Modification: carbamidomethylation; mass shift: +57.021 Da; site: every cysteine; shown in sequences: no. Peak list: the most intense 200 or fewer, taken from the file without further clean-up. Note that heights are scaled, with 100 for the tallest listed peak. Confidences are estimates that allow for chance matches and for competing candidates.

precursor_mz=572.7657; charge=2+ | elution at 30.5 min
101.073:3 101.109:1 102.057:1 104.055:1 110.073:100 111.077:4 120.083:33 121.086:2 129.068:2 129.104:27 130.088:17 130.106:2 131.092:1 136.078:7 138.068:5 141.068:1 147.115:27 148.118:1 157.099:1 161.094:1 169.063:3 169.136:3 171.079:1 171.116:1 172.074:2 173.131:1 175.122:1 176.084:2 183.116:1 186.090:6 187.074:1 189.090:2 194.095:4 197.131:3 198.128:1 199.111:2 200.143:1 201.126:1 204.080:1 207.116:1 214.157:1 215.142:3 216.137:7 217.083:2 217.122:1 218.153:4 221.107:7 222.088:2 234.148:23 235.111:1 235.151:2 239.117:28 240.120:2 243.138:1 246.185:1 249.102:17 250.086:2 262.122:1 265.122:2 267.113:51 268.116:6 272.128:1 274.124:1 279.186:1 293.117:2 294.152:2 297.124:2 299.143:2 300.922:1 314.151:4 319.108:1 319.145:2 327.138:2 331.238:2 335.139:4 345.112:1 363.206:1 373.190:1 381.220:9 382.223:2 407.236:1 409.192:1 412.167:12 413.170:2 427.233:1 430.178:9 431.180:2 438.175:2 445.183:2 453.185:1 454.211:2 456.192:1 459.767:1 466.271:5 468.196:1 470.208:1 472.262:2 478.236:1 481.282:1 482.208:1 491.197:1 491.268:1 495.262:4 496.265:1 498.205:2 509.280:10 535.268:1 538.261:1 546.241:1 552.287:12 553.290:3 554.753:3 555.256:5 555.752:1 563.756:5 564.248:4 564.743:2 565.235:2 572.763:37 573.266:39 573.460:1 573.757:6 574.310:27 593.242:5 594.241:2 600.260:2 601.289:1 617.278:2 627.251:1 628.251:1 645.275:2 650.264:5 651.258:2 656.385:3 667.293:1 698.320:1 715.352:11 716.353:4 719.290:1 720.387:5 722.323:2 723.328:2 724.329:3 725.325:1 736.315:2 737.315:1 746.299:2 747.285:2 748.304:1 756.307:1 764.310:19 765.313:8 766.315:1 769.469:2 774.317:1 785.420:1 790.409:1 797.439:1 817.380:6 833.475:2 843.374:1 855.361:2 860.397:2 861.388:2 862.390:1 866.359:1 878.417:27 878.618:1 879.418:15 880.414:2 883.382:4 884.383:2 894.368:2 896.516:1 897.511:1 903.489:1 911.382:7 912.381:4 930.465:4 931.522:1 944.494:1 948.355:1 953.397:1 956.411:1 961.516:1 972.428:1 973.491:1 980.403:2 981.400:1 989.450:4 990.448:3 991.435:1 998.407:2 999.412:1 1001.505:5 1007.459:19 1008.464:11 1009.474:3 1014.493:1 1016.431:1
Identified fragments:
147.115	y1
234.148	y2
381.220	y3
495.262	y4
552.287	y5
715.352	y6
878.417	y7
1007.459	y8
267.113	b2
430.178	b3
593.242	b4
297.124	b4++
650.264	b5
764.310	b6
911.382	b7
456.192	b7++
998.407	b8
129.104	y1-H2O
130.088	y1-NH3
216.137	y2-H2O
217.122	y2-NH3
363.206	y3-H2O
478.236	y4-NH3
698.320	y6-NH3
860.397	y7-H2O
861.388	y7-NH3
989.450	y8-H2O
249.102	b2-H2O
412.167	b3-H2O
746.299	b6-H2O
747.285	b6-NH3
980.403	b8-H2O
491.197	b8-NH3++
239.117	a2
736.315	a6
883.382	a7
563.756	p-H2O++
564.248	p-NH3++
572.763	p++
172.074	internal-GN
207.116	internal-FS-CO
235.111	internal-FS
262.122	internal-NF
265.122	internal-EY-CO
293.117	internal-EY
299.143	internal-YY-CO
319.145	internal-GNF
327.138	internal-YY
335.139	internal-YGN
482.208	internal-YGNF
498.205	internal-YYGN
101.109	K immonium
102.057	E immonium
110.073	H immonium
120.083	F immonium
136.078	Y immonium
111.077	H immonium M+1
121.086	F immonium M+1
130.106	y1-H2O M+1
131.092	y1-NH3 M+1
148.118	y1 M+1
235.151	y2 M+1
240.120	a2 M+1
268.116	b2 M+1
382.223	y3 M+1
413.170	b3-H2O M+1
431.180	b3 M+1
496.265	y4 M+1
553.290	y5 M+1
573.266	p++ M+1
594.241	b4 M+1
716.353	y6 M+1
737.315	a6 M+1
765.313	b6 M+1
766.315	b6 M+2
862.390	y7-NH3 M+1
879.418	y7 M+1
880.414	y7 M+2
884.383	a7 M+1
912.381	b7 M+1
981.400	b8-H2O M+1
990.448	y8-H2O M+1
999.412	b8 M+1
1008.464	y8 M+1
1009.474	y8 M+2
Possible identities:
#1 HEYYGNFSK | confident
PTMs: none
Elemental formula: C53H69N13O16
Theoretical neutral mass: 1143.4985 Da
Mass error: +16.0 ppm
Explained intensity: 74%
Backbone bonds with an ion: 8 of 8
Precursor neutral mass: 1143.517 Da
Order not fixed by the main ion series: none

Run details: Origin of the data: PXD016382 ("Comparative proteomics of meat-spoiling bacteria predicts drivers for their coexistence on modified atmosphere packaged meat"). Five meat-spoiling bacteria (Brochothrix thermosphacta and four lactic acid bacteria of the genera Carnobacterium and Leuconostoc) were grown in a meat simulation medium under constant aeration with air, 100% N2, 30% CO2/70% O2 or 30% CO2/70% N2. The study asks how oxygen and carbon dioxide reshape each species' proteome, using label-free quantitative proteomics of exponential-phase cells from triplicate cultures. Sample details: material: bacterial cells; medium: meat simulation medium; time: exponential growth phase. Digestion of the proteins employed trypsin. Mass spectrometer Q Exactive HF-X, fragmentation HCD.